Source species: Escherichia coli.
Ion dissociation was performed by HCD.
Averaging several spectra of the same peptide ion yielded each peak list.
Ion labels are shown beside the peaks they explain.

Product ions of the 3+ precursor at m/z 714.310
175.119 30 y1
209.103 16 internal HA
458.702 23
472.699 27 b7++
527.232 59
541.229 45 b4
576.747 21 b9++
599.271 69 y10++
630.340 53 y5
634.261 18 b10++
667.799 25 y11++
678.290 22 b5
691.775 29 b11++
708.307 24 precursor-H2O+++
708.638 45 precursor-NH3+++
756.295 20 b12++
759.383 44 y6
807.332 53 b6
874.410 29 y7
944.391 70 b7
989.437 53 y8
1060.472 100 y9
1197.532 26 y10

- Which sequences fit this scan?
  C[Carbamidomethyl]RHSHEHHADDEPC[Carbamidomethyl]VVR
P(correct): 0.99
Next best: none found

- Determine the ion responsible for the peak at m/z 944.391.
  The peak at m/z 944.391 is the ion b7, which here means the first 7 residues (CRHSHEH), charge 1+.

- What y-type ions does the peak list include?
  y1, y5, y6, y7, y8, y9, y10 and y11.

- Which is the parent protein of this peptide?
  Glutamate--tRNA ligase (gltX, P04805), residues 125 to 141.